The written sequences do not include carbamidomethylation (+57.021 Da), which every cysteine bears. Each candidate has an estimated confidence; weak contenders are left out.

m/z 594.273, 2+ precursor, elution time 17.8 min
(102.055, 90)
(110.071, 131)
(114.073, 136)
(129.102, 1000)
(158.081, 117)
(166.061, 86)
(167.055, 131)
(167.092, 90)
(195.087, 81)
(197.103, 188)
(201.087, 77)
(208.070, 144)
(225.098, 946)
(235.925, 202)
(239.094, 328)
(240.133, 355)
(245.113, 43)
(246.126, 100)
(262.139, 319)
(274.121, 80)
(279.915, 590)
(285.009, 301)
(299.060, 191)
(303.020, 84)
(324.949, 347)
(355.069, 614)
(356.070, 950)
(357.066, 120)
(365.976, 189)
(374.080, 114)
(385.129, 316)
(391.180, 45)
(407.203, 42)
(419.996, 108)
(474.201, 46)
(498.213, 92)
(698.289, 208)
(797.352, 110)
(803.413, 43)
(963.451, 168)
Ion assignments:
262.139	y2
391.180	y3
803.413	y7
963.451	y8
225.098	b2
385.129	b3
498.213	b4
698.289	b6
797.352	b7
245.113	y2-NH3
197.103	a2
474.201	int. CIAE
102.055	immonium E
110.071	immonium H
Possible sequences: {"SHCIAEVEKD": "99%"}
Modifications: only the fixed ones
Formula: C48H78N14O19S
Theoretical neutral mass: 1186.5288 Da
Cleavage: one end was not made by the enzyme
Residues the ladder does not order: S1-H2, A5-E6, K9-D10

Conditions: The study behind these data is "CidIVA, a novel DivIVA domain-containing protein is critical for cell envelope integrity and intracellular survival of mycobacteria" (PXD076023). Sample conditions: organism: Mycobacterium smegmatis; material: cell lysate immunoprecipitate; treatment: anti-FLAG pull-down; time: 12 h growth. Digestion protease: trypsin. MS instrument: orbitrap | fragmentation: HCD.